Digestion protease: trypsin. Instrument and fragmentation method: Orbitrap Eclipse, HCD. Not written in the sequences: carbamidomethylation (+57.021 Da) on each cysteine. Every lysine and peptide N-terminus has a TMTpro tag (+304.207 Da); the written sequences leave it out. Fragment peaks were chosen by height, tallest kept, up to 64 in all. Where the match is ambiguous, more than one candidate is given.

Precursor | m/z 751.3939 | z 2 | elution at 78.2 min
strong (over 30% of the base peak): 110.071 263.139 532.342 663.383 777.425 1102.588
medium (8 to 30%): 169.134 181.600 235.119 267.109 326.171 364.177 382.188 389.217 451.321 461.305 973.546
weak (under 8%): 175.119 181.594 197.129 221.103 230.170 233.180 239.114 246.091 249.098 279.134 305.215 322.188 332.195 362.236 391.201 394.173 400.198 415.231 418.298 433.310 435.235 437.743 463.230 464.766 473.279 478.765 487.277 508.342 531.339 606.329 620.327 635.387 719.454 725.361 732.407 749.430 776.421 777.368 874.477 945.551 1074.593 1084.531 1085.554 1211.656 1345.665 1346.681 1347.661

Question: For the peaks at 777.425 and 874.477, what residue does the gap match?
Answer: Observed 97.052, residue mass 97.053, matched to proline (P).

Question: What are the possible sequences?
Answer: GVAMNPVEHPF [99%]

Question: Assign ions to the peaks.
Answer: 263.139 [y2]; 400.198 [y3]; 725.361 [y6]; 362.236 [b1]; 461.305 [b2]; 532.342 [b3]; 663.383 [b4]; 777.425 [b5]; 874.477 [b6]; 973.546 [b7]; 1102.588 [b8]; 620.327 [b9(2+)]; 382.188 [y3-H2O]; 1085.554 [b8-NH3]; 433.310 [a2]; 635.387 [a4]; 749.430 [a5]; 945.551 [a7]; 1074.593 [a8]; 169.134 [internal-PV-CO]; 197.129 [internal-PV]; 235.119 [internal-HP]; 239.114 [internal-EH-CO]; 246.091 [internal-MN]; 249.098 [internal-EH-H2O]; 267.109 [internal-EH]; 326.171 [internal-PVE]; 463.230 [internal-PVEH]; 110.071 [imm(H)]; 305.215 [intact tag]

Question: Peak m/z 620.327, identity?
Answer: The signal at m/z 620.327 is annotated b9(2+): the first 9 residues (GVAMNPVEH), charge 2+.